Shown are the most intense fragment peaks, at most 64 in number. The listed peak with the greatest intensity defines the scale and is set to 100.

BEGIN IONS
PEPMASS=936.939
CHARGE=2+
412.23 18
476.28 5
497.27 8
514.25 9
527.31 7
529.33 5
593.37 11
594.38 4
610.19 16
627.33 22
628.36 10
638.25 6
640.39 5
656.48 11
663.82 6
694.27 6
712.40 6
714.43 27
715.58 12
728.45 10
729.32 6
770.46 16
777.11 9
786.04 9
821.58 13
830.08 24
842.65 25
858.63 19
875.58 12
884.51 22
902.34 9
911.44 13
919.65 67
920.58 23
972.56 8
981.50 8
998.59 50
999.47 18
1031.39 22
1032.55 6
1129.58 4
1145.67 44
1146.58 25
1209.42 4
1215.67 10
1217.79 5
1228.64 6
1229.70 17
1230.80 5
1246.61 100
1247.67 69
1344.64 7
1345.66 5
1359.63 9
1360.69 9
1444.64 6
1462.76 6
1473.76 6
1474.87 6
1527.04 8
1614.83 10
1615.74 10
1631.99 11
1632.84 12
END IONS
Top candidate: DVANNITFNNNEDGIGR(+10.01)
ID confidence: secure, 99%
Mods: a heavy SILAC label on R17
Formula: C70[13C]6H119N21[15N]4O30
Bonds covered: 12 of 16
Protein: Uncharacterized protein (NWMN_0842, A0A0H3K7S4)
Organism: Staphylococcus aureus
Fragment assignments:
  412.23 y4
  527.31 y5
  656.48 y6
  770.46 y7
  884.51 y8
  998.59 y9
  1145.67 y10
  1246.61 y11
  1359.63 y12
  1473.76 y13
  830.08 y15++
  514.25 b5
  627.33 b6
  728.45 b7
  875.58 b8
  1217.79 b11
  1631.99 b15
  638.25 y6-H2O
  981.50 y9-NH3
  1228.64 y11-H2O
  1229.70 y11-NH3
  497.27 b5-NH3
  610.19 b6-NH3
  858.63 b8-NH3
  972.56 b9-NH3
  1444.64 b13-NH3
  1614.83 b15-NH3
  628.36 b6 13C
  729.32 b7 13C
  999.47 y9 13C
  1146.58 y10 13C
  1230.80 y11-NH3 13C
  1247.67 y11 13C
  1360.69 y12 13C
  1474.87 y13 13C
  1615.74 b15-NH3 13C
  1632.84 b15 13C

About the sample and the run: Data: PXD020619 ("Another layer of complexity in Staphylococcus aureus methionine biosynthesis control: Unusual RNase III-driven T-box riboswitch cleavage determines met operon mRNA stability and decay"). The specimen is from Staphylococcus aureus subsp. aureus str. Newman. Sample details: strain: Newman; material: cells; medium: chemically defined medium without methionine; treatment: methionine addition after methionine deprivation; dose: 10 mM methionine. Protein digestion was performed with trypsin. Expect fragment mass errors of up to 0.5 m/z.